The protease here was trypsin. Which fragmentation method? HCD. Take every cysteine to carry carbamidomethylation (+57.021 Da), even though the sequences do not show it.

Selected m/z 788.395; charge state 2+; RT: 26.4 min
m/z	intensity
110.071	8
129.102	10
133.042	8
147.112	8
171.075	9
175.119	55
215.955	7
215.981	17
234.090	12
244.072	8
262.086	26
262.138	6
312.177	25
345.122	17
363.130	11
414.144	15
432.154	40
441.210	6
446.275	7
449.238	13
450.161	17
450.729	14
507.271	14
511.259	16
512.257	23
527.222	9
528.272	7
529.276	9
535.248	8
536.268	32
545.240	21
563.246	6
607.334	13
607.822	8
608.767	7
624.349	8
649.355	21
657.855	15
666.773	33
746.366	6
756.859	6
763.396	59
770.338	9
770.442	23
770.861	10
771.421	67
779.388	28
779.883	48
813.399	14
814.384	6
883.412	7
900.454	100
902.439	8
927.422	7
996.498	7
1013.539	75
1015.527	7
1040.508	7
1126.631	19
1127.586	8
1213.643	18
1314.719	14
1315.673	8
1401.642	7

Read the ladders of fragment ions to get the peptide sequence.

The precursor at m/z 788.395 with charge 2+ has a neutral mass of 1574.775 Da.

y-ion series, C-terminus onward, starting at 19.018 (water plus a proton):
y1 175.119: +156.101 = R
y2 312.177: +137.058 = H
y3 449.238: +137.061 = H
y4 536.268: +87.030 = S
y5 649.355: +113.087 = L/I
y6 763.396: +114.041 = N
y7 900.454: +137.058 = H
y8 1013.539: +113.085 = L/I
y9 1126.631: +113.092 = L/I
y11 1314.719: +188.088 = a mass that would fit S + T
From: last y ion; to: whole peptide (MH+); difference: 261.06 = a mass that would fit C(+57.02) + T, or M(+15.99) + N

b ions read from the N-terminal end; the starting point is a proton (1.007):
b2 262.086: +261.079 = a mass that would fit C(+57.02) + T, or M(+15.99) + N
b3 363.130: +101.044 = T
b4 450.161: +87.031 = S
b5 563.246: +113.085 = L/I
b7 813.399: +250.153 = a mass that would fit H + L/I
b8 927.422: +114.023 = N
b9 1040.508: +113.086 = L/I
b? 1401.642: +361.134 = a gap of unknown composition
Spacing between the final b ion and MH+ minus water: 156.13 = R

From these steps alone: [261.079]TSLLHNLSHHR. L = Leu or Ile.

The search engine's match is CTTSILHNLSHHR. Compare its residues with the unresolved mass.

261.079 = C(+57.02)T (calculated 261.078)
The peptide's calculated mass is 1574.774 Da.

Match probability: 0.99
Assigned peaks: 110.071 -> H immonium, 133.042 -> a1, 175.119 -> y1, 234.090 -> a2, 244.072 -> b2-H2O, 262.086 -> b2, 312.177 -> y2, 345.122 -> b3-H2O, 363.130 -> b3, 432.154 -> b4-H2O, 449.238 -> y3, 450.161 -> b4, 450.729 -> y7++, 507.271 -> y8++, 512.257 -> b9-NH3++, 536.268 -> y4, 545.240 -> b5-H2O, 563.246 -> b5, 607.334 -> y10++, 649.355 -> y5, 657.855 -> y11++, 746.366 -> y6-NH3, 763.396 -> y6, 779.388 -> precursor-H2O++, 779.883 -> precursor-NH3++, 813.399 -> b7, 883.412 -> y7-NH3, 900.454 -> y7, 927.422 -> b8, 996.498 -> y8-NH3, 1013.539 -> y8, 1040.508 -> b9, 1126.631 -> y9, 1213.643 -> y10, 1314.719 -> y11, 1401.642 -> b12